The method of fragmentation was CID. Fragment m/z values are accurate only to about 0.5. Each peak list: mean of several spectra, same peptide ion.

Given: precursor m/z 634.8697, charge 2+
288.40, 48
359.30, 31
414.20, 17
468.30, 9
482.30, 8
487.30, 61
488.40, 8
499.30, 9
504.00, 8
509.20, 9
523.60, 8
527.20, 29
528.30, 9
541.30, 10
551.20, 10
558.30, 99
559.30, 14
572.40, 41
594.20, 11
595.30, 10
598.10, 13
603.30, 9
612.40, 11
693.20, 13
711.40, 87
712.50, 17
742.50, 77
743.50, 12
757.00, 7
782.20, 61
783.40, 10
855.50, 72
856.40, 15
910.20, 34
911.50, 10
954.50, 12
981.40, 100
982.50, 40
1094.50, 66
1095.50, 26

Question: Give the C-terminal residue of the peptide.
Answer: Arginine, i.e. R.

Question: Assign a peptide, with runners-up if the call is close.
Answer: GDAAVLLAAQAIR
How sure: 99%

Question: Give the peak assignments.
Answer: y2 288.40; y3 359.30; b5 414.20; y4 487.30; y4 isotope 488.40; a6 499.30; b6-H2O 509.20; b6 527.20; b6 isotope 528.30; y5-NH3 541.30; y5 558.30; y5 isotope 559.30; y6-NH3 or a7 612.40; b8 711.40; b8 isotope 712.50; y7 742.50; y7 isotope 743.50; b9 782.20; y8 855.50; y8 isotope 856.40; y9 954.50; b11 981.40; b11 isotope 982.50; b12 1094.50; b12 isotope 1095.50

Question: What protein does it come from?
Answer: Putative transport protein YdiK (ydiK, P0AFS7), residues 200 to 212.

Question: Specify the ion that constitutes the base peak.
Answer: m/z 981.40 corresponds to b11, i.e. the first 11 residues (GDAAVLLAAQA), charge 1+.